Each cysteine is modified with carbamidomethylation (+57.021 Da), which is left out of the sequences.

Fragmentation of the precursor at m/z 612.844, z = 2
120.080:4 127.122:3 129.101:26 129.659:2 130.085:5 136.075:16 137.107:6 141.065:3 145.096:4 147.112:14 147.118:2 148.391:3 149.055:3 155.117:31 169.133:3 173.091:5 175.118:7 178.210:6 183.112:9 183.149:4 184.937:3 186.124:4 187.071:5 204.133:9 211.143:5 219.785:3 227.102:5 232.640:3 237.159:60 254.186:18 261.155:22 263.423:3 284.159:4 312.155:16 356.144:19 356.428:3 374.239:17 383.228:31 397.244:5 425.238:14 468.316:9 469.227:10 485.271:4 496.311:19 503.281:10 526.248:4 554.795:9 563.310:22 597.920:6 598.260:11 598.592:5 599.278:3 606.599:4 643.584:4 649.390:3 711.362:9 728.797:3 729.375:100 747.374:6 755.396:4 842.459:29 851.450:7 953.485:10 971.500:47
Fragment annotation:
m/z 129.101: y1-H2O
m/z 130.085: y1-NH3
m/z 147.112: y1
m/z 183.149: internal IP-CO
m/z 186.124: y2-H2O
m/z 204.133: y2
m/z 211.143: internal IP
m/z 227.102: internal PE
m/z 237.159: b2-NH3
m/z 254.186: b2
m/z 261.155: y3
m/z 356.144: internal PEE
m/z 374.239: y4
m/z 383.228: b3
m/z 468.316: a4
m/z 469.227: internal EIPE
m/z 485.271: y5-H2O
m/z 496.311: b4
m/z 503.281: y5
m/z 526.248: internal PEELG
m/z 711.362: y7-H2O
m/z 729.375: y7
m/z 842.459: y8
m/z 851.450: b7
m/z 953.485: y9-H2O
m/z 971.500: y9
Call: (+26)-VKEIPEELGGK
Est. probability: 0.70
Not ruled out: something else - 0.30
Precursor neutral mass: 1223.673 Da

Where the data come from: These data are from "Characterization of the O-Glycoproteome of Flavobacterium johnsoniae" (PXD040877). Organism of origin: Flavobacterium johnsoniae UW101. Sample conditions: strain: UW101; extract: SDS-PAGE gel bands, trypsin digest. Cleavage enzyme: trypsin. What were the spectra measured on? Orbitrap Fusion Lumos.